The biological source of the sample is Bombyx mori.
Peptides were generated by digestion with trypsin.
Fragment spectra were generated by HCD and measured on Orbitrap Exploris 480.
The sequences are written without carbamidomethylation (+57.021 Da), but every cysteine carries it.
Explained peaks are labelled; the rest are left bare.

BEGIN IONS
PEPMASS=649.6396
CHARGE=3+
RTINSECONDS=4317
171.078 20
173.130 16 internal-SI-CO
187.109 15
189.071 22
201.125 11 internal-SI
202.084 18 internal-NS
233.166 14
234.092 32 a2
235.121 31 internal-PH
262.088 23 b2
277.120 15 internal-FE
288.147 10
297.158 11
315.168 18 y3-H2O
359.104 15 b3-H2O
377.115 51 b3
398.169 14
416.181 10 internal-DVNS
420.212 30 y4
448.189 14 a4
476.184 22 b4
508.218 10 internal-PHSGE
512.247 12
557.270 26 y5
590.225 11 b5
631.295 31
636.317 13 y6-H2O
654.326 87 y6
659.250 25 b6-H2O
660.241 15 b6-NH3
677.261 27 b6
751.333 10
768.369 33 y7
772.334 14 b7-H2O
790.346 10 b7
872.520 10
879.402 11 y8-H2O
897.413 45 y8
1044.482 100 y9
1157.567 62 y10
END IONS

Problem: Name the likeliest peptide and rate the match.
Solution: CTDVNSIIFENPHSGEK
P(correct): 99%

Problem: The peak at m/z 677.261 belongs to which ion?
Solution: The peak at m/z 677.261 belongs to b6, i.e. the first 6 residues (CTDVNS), charge 1+.

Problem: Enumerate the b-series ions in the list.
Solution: b2, b3, b4, b5, b6 and b7.

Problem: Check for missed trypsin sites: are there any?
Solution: The peptide contains none.

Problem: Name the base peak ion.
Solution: Assignment for m/z 1044.482: y9, i.e. the last 9 residues (FENPHSGEK), charge 1+.